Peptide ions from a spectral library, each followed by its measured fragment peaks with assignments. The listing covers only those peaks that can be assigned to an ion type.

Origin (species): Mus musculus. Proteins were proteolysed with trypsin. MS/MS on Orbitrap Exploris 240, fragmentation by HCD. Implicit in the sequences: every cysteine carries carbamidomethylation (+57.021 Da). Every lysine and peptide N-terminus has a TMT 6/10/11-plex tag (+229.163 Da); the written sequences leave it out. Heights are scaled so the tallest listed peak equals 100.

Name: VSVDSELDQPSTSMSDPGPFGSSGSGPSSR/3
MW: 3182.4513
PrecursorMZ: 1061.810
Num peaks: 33
155.079 16 internal-PG
167.079 7 internal-PS-H2O
175.116 10 y1
185.089 10 internal-PS
230.166 16 whole tag
301.239 8 a1
329.234 16 b1
416.264 16 b2
446.228 10 y4
503.249 16 y5
515.331 15 b3
590.277 7 y6
630.356 54 b4
638.789 15 y14²⁺
639.290 16 y14²⁺+i
647.300 20 y7
717.385 19 b5
734.330 24 y8
818.433 14 a6
821.360 16 y9
846.426 79 b6
878.381 47 y10
959.508 24 b7
1025.447 16 y11
1074.533 71 b8
1122.496 18 y12
1174.595 11 a9
1179.517 15 y13
1202.590 47 b9
1258.562 8 y14-H2O
1259.553 16 y14-NH3
1276.569 88 y14
1277.572 100 y14+i
Assignment confidence: confident

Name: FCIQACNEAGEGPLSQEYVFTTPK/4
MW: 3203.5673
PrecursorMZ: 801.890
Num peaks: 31
120.079 17 imm. F
133.041 13 imm. C(cam)
136.074 20 imm. Y
155.079 5 internal-GP
187.068 5 internal-GE
216.095 7 internal-SQ
230.166 17 whole tag
237.164 6 y2²⁺
244.089 11 internal-NE
258.104 5 internal-QE
275.077 6 internal-CN
376.270 23 y1
377.232 5 b1
404.118 5 internal-CNE
473.321 100 y2
537.261 29 b2
555.270 5 internal-PLSQE
574.368 17 y3
622.349 9 a3
650.342 31 b3
675.415 23 y4
750.406 6 a4
778.399 51 b4
822.479 28 y5
849.435 40 b5
921.546 7 y6
981.468 6 a6
1009.463 16 b6
1084.608 5 y7
1123.503 6 b7
1252.543 10 b8
Assignment confidence: confident

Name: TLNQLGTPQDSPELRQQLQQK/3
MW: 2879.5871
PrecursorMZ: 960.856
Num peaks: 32
230.166 61 whole tag
303.218 13 a1
331.212 35 b1
341.140 9 internal-PQD
376.270 18 y1
416.301 8 a2
444.295 21 b2
504.327 17 y2
558.336 36 b3
632.383 18 y3
635.883 32 y8²⁺
658.397 26 a4
686.392 60 b4
745.464 16 y4
748.928 8 y10²⁺
771.479 13 a5
783.931 10 y11-NH3²⁺
792.443 100 y11²⁺
799.474 32 b5
856.494 33 b6
873.521 10 y5
929.549 16 a7
940.511 10 b7-NH3
955.184 15 precursor-NH3³⁺
957.540 46 b7
962.510 24 y14²⁺
1001.578 11 y6
1041.543 16 y16²⁺
1098.084 14 y17²⁺
1297.672 21 b10
1583.876 8 y11
1924.004 9 y14
Assignment confidence: confident

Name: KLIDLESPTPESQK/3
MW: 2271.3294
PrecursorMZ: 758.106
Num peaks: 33
171.110 9 internal-PT-CO
185.089 5 internal-SP
199.105 15 internal-PT
227.099 11 internal-PE
230.166 31 whole tag
294.213 7 b1²⁺
350.754 11 b2²⁺
376.270 23 y1
407.295 6 b3²⁺
409.228 16 y5²⁺
464.808 100 b4²⁺
504.326 14 y2
521.349 19 b5²⁺
585.869 53 b6²⁺
587.419 15 b1
591.357 52 y3
620.380 21 b7-H2O²⁺
629.385 26 b7²⁺
700.501 9 b2
720.396 18 y4
728.433 5 b9²⁺
813.582 8 b3
817.448 82 y5
918.493 12 y6
928.607 32 b4
1015.543 16 y7
1041.690 9 b5
1102.573 7 y8
1142.737 5 a6
1170.730 20 b6
1229.771 5 a7
1239.752 5 b7-H2O
1257.760 8 b7
Assignment confidence: confident

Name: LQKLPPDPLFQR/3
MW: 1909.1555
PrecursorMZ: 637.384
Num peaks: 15
120.079 7 imm. F
175.116 10 y1
211.141 4 internal-LP
230.167 41 whole tag
310.135 5 internal-PPD
315.254 4 a1
343.249 5 b1
414.783 21 b3²⁺
471.326 17 b4²⁺
625.888 34 b7²⁺
643.346 7 y5-NH3
660.372 100 y5
872.448 4 y7
941.640 4 b4
969.499 16 y8
Assignment confidence: confident